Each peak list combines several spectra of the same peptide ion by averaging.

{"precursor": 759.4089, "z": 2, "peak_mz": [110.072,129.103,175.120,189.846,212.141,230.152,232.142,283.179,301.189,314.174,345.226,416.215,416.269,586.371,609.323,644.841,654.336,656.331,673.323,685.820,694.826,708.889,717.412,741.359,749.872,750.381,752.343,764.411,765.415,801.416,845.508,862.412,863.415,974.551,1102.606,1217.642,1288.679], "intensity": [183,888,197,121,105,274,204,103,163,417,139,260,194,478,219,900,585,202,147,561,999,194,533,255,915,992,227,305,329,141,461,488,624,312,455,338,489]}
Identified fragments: {"175.120": "y1", "232.142": "y2", "345.226": "y3", "416.269": "y4", "586.371": "y6", "717.412": "y7", "845.508": "y8", "974.551": "y9", "1102.606": "y10", "1217.642": "y11", "609.323": "y11 2+", "1288.679": "y12", "644.841": "y12 2+", "708.889": "y13 2+", "230.152": "b2", "301.189": "b3", "416.215": "b4", "673.323": "b6", "801.416": "b7", "212.141": "b2-H2O", "283.179": "b3-H2O"}
Proposed peptide: TKADQEKMGLALGR, confident, 99%
Formula: C63H112N20O21S
Monoisotopic mass: 1516.8032 Da
Protein's organism: Escherichia coli
Stretches of unproven order: G9-L10

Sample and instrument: The sample under study is from Escherichia coli. The fragmentation method was HCD.